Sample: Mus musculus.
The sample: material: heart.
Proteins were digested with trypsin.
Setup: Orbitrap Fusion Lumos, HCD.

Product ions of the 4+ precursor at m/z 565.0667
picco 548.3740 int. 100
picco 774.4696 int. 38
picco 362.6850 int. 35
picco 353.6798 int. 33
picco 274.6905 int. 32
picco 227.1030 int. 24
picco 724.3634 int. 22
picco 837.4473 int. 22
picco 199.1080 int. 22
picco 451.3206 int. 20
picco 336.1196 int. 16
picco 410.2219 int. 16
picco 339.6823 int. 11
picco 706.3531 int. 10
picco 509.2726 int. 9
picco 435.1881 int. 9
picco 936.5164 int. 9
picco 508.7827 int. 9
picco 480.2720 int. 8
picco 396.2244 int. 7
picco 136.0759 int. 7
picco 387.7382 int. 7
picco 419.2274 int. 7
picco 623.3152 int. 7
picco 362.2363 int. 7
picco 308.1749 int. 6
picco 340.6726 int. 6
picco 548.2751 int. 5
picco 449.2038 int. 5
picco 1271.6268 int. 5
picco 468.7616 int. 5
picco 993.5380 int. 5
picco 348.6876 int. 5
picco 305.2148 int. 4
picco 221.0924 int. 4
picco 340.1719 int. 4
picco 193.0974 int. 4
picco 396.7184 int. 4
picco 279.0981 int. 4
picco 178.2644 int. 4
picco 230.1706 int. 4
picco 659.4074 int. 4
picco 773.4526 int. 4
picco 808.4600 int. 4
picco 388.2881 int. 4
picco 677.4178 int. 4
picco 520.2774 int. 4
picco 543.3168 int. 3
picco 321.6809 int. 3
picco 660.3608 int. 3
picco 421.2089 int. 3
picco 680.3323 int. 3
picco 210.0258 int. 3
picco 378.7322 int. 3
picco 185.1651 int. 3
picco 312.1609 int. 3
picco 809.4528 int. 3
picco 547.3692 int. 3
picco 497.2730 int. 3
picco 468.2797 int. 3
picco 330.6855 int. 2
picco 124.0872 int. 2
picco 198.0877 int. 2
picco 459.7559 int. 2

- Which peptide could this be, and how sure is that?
  - (+304.21)-GM(+15.99)NTLVGYDLVPEPK(+304.21), secure

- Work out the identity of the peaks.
  548.3740 (y2) | 774.4696 (y4) | 274.6905 (y2^2) | 227.1030 (int(PE)) | 724.3634 (b4) | 837.4473 (b5) | 199.1080 (int(PE-CO)) | 451.3206 (y1) | 336.1196 (int(GYD)) | 706.3531 (b4-H2O) | 509.2726 (b2) | 435.1881 (int(VGYD)) | 936.5164 (b6) | 136.0759 (Y immonium) | 387.7382 (y4^2) | 623.3152 (b3) | 362.2363 (b1) | 449.2038 (int(GYDL)) | 1271.6268 (b9) | 993.5380 (b7) | 305.2148 (cleaved tag) | 221.0924 (int(GY)) | 193.0974 (int(GY-CO)) | 279.0981 (int(YD)) | 659.4074 (y3-H2O) | 773.4526 (b5-CH4SO) | 677.4178 (y3) | 660.3608 (b4-CH4SO) | 378.7322 (y4-H2O^2) | 809.4528 (y12-NH3^2)

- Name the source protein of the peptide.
  Cytochrome c oxidase subunit 5A, mitochondrial (Cox5a, P12787), residues 69 to 83.

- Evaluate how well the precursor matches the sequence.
  That is an error of +2.5 ppm, since the calculated m/z is 565.0653.

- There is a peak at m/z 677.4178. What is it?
  The m/z 677.4178 peak is y3, meaning the last 3 residues (EPK), charge 1+.